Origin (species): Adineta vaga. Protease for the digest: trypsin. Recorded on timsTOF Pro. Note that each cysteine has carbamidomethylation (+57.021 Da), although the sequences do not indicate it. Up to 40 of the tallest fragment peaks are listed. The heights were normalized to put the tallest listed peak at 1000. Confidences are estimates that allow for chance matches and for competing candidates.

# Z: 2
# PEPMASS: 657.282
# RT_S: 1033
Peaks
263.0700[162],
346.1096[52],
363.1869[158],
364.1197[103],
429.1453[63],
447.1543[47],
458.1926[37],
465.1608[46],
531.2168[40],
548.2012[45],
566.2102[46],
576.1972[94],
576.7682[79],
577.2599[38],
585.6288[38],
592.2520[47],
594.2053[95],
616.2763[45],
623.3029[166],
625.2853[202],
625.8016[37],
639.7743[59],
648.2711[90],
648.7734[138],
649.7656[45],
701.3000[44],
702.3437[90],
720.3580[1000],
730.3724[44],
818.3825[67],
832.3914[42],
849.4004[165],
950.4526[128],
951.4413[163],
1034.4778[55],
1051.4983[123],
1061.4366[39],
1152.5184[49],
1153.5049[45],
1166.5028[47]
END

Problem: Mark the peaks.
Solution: {"y3+": 363.1869, "y5+": 623.3029, "y6+": 720.3580, "y7+": 849.4004, "y8+": 950.4526, "y9+": 1051.4983, "y10+": 1166.5028, "b2+": 263.0700, "b3+": 364.1197, "b4+": 465.1608, "b5+": 594.2053, "y6-H2O+": 702.3437, "y9-NH3+": 1034.4778, "b3-H2O+": 346.1096, "b4-H2O+": 447.1543, "b5-H2O+": 576.1972, "a5+": 566.2102, "precursor-CH4SO++": 625.2853, "precursor-H2O++": 648.2711, "precursor-NH3++": 648.7734}

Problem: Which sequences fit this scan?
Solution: M(ox)DTTEPPYSEK
Probability: 0.99

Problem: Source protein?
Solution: Tr-type G domain-containing protein (XAT740_LOCUS4815, A0A813VIK8, Adineta ricciae), residues 155 to 165; number of other genes with the same peptide: 8.

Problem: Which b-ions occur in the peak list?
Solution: b2, b3, b4 and b5.

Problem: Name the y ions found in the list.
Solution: y3, y5, y6, y7, y8, y9 and y10.